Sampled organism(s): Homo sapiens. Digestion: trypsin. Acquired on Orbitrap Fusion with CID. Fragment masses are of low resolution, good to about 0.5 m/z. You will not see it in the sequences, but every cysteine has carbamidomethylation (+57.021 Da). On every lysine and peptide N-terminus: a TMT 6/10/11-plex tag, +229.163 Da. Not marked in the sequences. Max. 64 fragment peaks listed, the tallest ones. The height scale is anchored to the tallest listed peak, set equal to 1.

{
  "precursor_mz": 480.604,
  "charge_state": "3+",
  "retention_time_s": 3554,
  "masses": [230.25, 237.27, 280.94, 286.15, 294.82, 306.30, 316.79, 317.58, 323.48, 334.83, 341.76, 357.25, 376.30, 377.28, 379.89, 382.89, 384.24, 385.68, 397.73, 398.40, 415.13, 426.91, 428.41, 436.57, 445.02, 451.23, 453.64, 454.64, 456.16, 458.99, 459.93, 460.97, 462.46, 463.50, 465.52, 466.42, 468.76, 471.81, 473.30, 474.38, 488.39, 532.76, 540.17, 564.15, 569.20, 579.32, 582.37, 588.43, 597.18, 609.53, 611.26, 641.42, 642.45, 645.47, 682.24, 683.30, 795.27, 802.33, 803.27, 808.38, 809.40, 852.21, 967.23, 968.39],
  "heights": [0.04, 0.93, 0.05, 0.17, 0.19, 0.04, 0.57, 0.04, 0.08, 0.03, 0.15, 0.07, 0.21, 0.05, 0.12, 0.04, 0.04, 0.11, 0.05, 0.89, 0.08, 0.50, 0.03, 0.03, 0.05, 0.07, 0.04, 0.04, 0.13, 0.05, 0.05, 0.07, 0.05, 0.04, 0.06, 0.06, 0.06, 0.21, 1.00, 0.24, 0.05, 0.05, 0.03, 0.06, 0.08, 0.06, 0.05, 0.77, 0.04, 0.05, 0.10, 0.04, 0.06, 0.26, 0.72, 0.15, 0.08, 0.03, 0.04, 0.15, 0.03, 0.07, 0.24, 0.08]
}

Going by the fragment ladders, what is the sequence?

Precursor neutral mass is 1438.790 Da (m/z 480.604, charge state 3+).

The y-ion series, read from the C-terminus, with a start of 19.018 (water plus a proton):
y1 376.30: +357.28 = K(+229.16)
y2 473.30: +97.00 = P
y3 588.43: +115.13 = D
y4 645.47: +57.04 = G
Whole peptide (MH+) minus the last y ion: 794.33 = a gap of unknown composition

b series (read from the N-terminus; start 1.007, a proton):
b2 540.17: +539.16 = possibly F + Y, or M(+15.99) + Y, after taking off the terminal +229.16
b3 611.26: +71.09 = A
b4 682.24: +70.98 = A
b5 795.27: +113.03 = L/I
b7 967.23: +171.96 = possibly A + T, or D + G
How far from the last b ion to MH+ minus water? 454.56 = possibly K(+229.16) + P

Sequence with mass gaps: <539.16>AALGDPK. L = Leu or Ile.

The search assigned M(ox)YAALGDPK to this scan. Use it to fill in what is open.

539.16 Da is (tmt)-M(ox)Y, whose residues add up to 539.262.
Calculated mass 1438.790 Da; observed 1438.790 Da.

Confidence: almost certain, 99%
Annotation: 237.27 -> y2^2; 294.82 -> y3^2; 323.48 -> y4^2; 341.76 -> b4^2; 376.30 -> y1; 379.89 -> y5^2; 398.40 -> b5^2; 415.13 -> y6^2; 426.91 -> b6^2; 456.16 -> y2-NH3; 473.30 -> y2; 474.38 -> y2 iso1; 540.17 -> b2; 588.43 -> y3; 611.26 -> b3; 645.47 -> y4; 682.24 -> b4; 683.30 -> b4 iso1; 795.27 -> b5; 967.23 -> b7; 968.39 -> b7 iso1